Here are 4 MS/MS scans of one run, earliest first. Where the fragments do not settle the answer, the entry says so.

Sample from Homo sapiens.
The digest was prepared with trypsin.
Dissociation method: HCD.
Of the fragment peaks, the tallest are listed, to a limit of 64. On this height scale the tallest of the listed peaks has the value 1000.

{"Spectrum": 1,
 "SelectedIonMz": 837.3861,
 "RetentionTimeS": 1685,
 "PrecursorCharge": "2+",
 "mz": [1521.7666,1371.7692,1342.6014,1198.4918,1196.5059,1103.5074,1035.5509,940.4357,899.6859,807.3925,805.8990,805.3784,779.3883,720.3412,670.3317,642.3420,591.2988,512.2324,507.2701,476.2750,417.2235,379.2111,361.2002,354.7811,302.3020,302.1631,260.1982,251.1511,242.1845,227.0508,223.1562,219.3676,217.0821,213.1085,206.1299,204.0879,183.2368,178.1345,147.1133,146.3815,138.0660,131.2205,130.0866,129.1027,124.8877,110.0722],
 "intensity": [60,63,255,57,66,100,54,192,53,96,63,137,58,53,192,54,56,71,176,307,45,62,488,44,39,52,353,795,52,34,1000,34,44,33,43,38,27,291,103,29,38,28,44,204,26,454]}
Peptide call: HIQQYHM[Oxidation]EDSEIK
Chance of being right: 99%
Theoretical neutral mass: 1672.7515 Da | Error: +3.7 ppm | Bonds covered: 10 of 12 | Residues whose order the peaks leave open: H1-I2, S10-E11
Fragment matches:
110.0722,immonium H
129.1027,y1-H2O
130.0866,y1-NH3
147.1133,y1
217.0821,int SE
223.1562,a2
251.1511,b2
260.1982,y2
361.2002,b3-H2O
379.2111,b3
476.2750,y4
507.2701,b4
591.2988,y5
642.3420,a5
670.3317,b5
720.3412,y6
807.3925,b6
940.4357,y8-CH4SO
1103.5074,y9-CH4SO
1198.4918,b9

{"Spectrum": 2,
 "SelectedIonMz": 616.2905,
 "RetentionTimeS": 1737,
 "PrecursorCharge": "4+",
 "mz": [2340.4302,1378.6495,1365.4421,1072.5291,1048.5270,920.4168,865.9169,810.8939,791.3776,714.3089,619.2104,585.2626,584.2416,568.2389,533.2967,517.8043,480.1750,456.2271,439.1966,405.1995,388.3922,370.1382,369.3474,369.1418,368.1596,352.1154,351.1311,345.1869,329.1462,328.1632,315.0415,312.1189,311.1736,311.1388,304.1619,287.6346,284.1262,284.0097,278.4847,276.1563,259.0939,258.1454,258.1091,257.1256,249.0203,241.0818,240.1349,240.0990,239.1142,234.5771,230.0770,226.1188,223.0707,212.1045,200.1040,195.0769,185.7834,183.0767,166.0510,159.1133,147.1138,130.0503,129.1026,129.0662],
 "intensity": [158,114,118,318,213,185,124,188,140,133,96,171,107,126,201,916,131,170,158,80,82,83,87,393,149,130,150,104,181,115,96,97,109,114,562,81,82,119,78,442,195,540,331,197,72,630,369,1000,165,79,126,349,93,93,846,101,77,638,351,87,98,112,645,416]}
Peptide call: AQQQEEQGSVNDVKEEEKEEK isolated at M+1
Chance of being right: 80%
Alternative assignments: AQQQEEQGSVN[Deamidated]DVKEEEKEEK (10%)
Fragment matches (top candidate):
129.1026,y1-H2O
147.1138,y1
183.0767,b2-NH3
200.1040,b2
258.1454,y2-H2O
276.1563,y2
311.1388,b3-NH3
328.1632,b3
329.1462,int VND
405.1995,y3
439.1966,b4-NH3
456.2271,b4
533.2967,y4
568.2389,b5-NH3
585.2626,b5
714.3089,b6
791.3776,y6
865.9169,y15-NH3++
920.4168,y7
1048.5270,y8

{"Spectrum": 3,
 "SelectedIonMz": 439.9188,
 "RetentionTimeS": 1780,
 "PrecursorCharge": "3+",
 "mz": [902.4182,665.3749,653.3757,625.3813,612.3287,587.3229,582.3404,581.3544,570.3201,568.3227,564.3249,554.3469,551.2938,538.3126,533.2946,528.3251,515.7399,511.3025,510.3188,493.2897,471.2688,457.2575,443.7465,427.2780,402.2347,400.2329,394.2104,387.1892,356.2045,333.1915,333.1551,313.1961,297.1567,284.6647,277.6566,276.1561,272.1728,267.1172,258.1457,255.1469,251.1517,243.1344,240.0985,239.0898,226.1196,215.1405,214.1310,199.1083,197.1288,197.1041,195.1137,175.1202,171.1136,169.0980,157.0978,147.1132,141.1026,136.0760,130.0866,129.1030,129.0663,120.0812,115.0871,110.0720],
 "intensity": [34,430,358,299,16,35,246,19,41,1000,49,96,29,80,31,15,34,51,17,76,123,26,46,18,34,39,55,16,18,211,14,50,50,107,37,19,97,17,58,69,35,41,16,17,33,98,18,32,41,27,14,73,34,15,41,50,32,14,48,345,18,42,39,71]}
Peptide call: GRVPTAAPPAQPR
Chance of being right: 99%
Theoretical neutral mass: 1316.7313 Da | Error: +2.5 ppm | Bonds covered: 10 of 12 | Residues whose order the peaks leave open: G1-R2, P4-T5
Fragment matches:
141.1026,int AP-CO
169.0980,int AP
171.1136,int PT-CO
175.1202,y1
195.1137,int PP
197.1041,b2-NH3
197.1288,int VP
199.1083,int PT
214.1310,b2
226.1196,int QP
255.1469,y2-NH3
272.1728,y2
284.6647,y5++
297.1567,int PAQ
313.1961,b3
333.1915,y6++
394.2104,int PPAQ
400.2329,y3
471.2688,y4
493.2897,b5-H2O
511.3025,b5
551.2938,y5-NH3
554.3469,a6
564.3249,b6-H2O
568.3227,y5
582.3404,b6
625.3813,a7
653.3757,b7
665.3749,y6

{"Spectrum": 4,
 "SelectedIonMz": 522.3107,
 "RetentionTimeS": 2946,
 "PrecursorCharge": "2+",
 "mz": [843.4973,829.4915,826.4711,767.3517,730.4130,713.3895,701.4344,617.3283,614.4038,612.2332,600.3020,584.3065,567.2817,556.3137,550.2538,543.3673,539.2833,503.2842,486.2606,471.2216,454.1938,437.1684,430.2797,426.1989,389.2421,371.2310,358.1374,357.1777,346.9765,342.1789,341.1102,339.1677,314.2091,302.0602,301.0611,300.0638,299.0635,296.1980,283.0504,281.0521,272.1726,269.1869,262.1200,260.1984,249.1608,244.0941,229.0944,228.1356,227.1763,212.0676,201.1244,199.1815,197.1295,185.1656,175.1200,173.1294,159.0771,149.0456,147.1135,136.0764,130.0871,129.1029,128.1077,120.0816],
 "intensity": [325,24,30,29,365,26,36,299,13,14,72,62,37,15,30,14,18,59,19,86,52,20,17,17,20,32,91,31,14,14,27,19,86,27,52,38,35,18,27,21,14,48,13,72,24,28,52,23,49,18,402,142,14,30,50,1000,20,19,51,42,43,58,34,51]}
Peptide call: SLLLNNELK
Chance of being right: 99%
Theoretical neutral mass: 1042.6023 Da | Error: +4.4 ppm | Bonds covered: 7 of 8 | Residues whose order the peaks leave open: S1-L2
Fragment matches:
129.1029,y1-H2O
130.0871,y1-NH3
147.1135,y1
173.1294,a2
199.1815,int LL-CO
201.1244,b2
227.1763,int LL
228.1356,int LN
229.0944,int NN
244.0941,int NE
260.1984,y2
296.1980,b3-H2O
314.2091,b3
339.1677,int NEL-H2O
342.1789,int LNN
357.1777,int NEL
358.1374,int NNE
371.2310,y3-H2O
389.2421,y3
471.2216,int LNNE
486.2606,y4-NH3
503.2842,y4
600.3020,y5-NH3
617.3283,y5
713.3895,y6-NH3
730.4130,y6
826.4711,y7-NH3
843.4973,y7